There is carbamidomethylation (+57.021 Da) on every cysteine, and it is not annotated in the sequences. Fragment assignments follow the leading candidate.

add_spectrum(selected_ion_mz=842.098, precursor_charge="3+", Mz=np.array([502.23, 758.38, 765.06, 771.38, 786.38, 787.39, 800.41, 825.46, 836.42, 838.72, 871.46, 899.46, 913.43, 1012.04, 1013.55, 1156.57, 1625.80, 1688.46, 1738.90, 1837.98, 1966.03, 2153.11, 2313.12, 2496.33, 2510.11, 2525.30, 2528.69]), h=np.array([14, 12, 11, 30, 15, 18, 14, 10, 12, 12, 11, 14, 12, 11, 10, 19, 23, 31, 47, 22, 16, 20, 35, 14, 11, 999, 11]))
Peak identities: 1738.90: y14 | 1837.98: y15 | 1966.03: y16 | 1012.04: y17^2 | 1156.57: y19^2 | 771.38: y19^3 | 502.23: b4 | 786.38: b7 | 899.46: b8 | 836.42: prec-NH3^3
Likeliest peptide: LVCEGQVLPEMEIHLQTDAK[hydroxyisobutyryl]K (0.30)

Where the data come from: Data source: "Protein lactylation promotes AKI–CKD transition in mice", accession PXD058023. The sample analysed here came from Mus musculus. Experimental condition: material: kidney. The sample was digested using trypsin. Recorded on timsTOF Pro. Charge deconvolution was applied to those fragments whose charge was readable.